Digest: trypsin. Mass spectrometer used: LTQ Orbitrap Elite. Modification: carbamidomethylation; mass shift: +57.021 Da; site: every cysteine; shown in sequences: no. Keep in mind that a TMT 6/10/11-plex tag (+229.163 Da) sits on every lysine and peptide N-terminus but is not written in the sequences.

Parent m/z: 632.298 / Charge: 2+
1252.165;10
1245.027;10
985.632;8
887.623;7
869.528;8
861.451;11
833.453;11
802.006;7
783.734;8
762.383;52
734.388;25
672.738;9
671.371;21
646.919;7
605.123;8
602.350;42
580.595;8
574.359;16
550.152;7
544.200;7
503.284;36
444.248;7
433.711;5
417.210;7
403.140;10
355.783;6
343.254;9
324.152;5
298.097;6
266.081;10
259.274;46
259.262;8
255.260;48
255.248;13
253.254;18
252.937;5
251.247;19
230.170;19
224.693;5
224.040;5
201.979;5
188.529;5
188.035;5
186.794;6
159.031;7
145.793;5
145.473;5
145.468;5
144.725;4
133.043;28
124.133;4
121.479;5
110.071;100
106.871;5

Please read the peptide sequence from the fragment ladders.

The precursor's neutral mass is 1262.581 Da, given m/z 632.298 and charge 2+.

b series, N-terminal end first, starting from the mass of a proton (1.007):
b1 343.254: +342.247 = L/I with the terminal +229.16
b2 503.284: +160.030 = C(+57.02)
b3 602.350: +99.066 = V
b4 762.383: +160.033 = C(+57.02)
b5 861.451: +99.068 = V
From the last b ion to the whole peptide (MH+ - H2O): 384.13 = an unresolved gap

From these steps alone: LCVCV<384.13>. I and L are not distinguished.

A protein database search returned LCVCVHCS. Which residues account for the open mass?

- HC[+57.0215]S: calculated 384.122, observed 384.13
Its calculated mass is 1262.577 Da, and the precursor gives 1262.581.

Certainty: firm
Peak identities: imm(H) = 110.071; imm(C(cam)) = 133.043; intact tag = 230.170; y2 = 266.081; b1 = 343.254; y3 = 403.140; b2 = 503.284; a3 = 574.359; b3 = 602.350; a4 = 734.388; b4 = 762.383; a5 = 833.453; b5 = 861.451